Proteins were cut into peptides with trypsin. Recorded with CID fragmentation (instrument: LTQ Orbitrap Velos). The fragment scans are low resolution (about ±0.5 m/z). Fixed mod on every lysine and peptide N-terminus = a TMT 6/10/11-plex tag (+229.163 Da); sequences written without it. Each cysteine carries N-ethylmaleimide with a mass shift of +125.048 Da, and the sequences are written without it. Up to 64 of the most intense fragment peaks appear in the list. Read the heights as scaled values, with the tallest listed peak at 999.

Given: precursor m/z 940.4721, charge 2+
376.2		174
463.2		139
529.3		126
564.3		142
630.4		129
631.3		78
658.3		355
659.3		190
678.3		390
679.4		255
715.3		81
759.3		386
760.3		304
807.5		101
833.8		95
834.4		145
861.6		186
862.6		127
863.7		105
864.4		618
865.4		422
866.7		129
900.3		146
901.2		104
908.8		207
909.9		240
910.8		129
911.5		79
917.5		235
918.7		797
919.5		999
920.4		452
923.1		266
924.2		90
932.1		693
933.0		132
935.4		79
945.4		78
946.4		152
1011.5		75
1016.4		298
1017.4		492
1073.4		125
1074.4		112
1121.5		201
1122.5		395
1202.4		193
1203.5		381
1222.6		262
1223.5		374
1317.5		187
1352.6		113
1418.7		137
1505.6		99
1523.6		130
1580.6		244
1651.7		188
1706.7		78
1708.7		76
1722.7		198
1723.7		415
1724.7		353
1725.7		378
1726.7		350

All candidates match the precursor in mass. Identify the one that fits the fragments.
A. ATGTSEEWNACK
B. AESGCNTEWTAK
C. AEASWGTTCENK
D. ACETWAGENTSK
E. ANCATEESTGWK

It is D, ACETWAGENTSK.

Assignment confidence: 0.99
Peak assignments: 376.2 y1, 463.2 y2, 564.3 y3, 678.3 y4, 807.5 y5, 864.4 y6, 935.4 y7, 1121.5 y8, 1222.6 y9, 529.3 b2, 658.3 b3, 759.3 b4, 945.4 b5, 1016.4 b6, 1073.4 b7, 1202.4 b8, 630.4 a3, 917.5 y7-H2O or a5, 659.3 b3 13C, 865.4 y6 13C